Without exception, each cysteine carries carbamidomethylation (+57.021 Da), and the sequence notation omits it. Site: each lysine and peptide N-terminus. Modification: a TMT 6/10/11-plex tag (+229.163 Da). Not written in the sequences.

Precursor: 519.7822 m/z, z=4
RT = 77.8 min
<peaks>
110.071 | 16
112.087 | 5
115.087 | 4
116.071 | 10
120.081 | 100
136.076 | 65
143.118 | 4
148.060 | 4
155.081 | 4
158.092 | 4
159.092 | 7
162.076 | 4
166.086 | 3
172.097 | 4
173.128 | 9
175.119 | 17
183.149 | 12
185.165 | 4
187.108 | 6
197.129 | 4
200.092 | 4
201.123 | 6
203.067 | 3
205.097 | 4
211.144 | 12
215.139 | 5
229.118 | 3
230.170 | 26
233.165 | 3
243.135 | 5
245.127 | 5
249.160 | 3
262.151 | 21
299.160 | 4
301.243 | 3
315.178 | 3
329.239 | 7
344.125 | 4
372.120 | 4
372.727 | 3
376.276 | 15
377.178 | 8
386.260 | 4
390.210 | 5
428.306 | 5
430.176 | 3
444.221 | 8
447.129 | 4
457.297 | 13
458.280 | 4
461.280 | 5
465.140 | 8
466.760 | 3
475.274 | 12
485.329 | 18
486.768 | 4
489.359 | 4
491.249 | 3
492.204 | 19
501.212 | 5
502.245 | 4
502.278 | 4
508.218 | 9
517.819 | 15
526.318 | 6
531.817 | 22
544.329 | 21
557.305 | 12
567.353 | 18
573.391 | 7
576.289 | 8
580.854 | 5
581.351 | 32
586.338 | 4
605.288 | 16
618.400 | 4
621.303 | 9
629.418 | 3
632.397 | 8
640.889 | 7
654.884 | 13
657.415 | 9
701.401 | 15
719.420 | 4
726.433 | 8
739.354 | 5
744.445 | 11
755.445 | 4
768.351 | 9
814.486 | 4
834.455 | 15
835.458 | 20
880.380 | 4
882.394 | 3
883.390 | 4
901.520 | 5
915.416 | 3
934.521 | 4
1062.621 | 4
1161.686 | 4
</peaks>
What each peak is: 175.12 is y1 | 262.15 is y2 | 377.18 is y3 | 492.20 is y4 | 605.29 is y5 | 768.35 is y6 | 915.42 is y7 | 475.27 is b6++ | 1062.62 is b7 | 531.82 is b7++ | 1161.69 is b8 | 581.35 is b8++ | 654.88 is b9++ | 158.09 is y1-NH3 | 245.13 is y2-NH3 | 466.76 is b6-NH3++ | 173.13 is internal SL-CO | 201.12 is internal SL | 203.07 is internal DS | 229.12 is internal LD | 110.07 is immonium H | 112.09 is immonium R-NH3 | 120.08 is immonium F | 136.08 is immonium Y | 230.17 is whole tag
Proposed peptide: EHRPSLLVFYLDDSR, 0.99
Modifications: only the fixed ones; Explained intensity: 46%; Backbone bonds with an ion: 9 of 14; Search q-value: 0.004; Observed mass: 2075.100 Da; Peptide ends: one end was not made by the enzyme

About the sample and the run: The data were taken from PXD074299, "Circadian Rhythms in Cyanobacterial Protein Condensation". The specimen is from Synechococcus elongatus PCC 7942 = FACHB-805. Recorded for this sample: strain: PCC 7942; time: dawn; extract: insoluble pellet fraction. Cleaved with trypsin. Instrument: Orbitrap Fusion Lumos; fragmentation: HCD.